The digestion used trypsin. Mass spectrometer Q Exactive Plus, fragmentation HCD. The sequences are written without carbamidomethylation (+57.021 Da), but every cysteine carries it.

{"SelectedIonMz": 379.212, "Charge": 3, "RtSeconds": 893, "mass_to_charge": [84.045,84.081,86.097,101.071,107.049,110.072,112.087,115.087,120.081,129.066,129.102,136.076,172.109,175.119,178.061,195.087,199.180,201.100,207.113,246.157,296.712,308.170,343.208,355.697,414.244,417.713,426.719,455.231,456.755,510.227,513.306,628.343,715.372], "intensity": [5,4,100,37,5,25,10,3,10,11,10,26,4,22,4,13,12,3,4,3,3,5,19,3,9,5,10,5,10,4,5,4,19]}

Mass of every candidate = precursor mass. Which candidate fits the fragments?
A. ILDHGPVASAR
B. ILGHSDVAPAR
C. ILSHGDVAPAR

B, which is ILGHSDVAPAR.

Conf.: 99%
Peak assignments:
- imm(L/I), 86.10
- imm(H), 110.07
- y(1), 175.12
- y(7), 715.37
- y(3), 343.21
- internal-GH, 195.09
- a(2), 199.18
- imm(R-NH3), 112.09
- y(8)^2+, 426.72
- y(4), 414.24
- y(5), 513.31
- y(9)^2+, 455.23
- y(8)-H2O^2+, 417.71
- internal-LGH, 308.17
- y(6), 628.34
- y(3)^2+, 172.11
- y(2), 246.16